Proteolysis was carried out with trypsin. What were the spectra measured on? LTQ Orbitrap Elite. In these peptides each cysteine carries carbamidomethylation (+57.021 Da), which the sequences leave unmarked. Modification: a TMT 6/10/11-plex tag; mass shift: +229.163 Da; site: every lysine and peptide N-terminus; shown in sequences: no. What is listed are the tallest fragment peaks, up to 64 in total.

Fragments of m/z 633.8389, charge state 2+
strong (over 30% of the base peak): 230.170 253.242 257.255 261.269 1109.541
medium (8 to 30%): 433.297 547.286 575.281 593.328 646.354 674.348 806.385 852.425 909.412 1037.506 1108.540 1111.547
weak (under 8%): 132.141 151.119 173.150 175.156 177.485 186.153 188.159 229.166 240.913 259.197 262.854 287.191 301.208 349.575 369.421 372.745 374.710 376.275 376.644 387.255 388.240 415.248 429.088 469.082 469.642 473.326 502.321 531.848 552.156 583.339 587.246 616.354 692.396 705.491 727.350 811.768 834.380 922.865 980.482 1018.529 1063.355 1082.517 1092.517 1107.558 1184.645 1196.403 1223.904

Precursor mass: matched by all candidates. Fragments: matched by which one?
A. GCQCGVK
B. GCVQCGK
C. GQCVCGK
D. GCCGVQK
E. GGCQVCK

C fits best.

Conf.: confident, 99%
Peak identities: 230.170 -> whole tag; 575.281 -> b3; 593.328 -> y3; 674.348 -> b4; 646.354 -> a4; 852.425 -> y5; 547.286 -> a3; 433.297 -> y2; 806.385 -> a5; 692.396 -> y4; 415.248 -> b2; 287.191 -> b1; 387.255 -> a2; 834.380 -> b5; 376.275 -> y1; 980.482 -> y6; 259.197 -> a1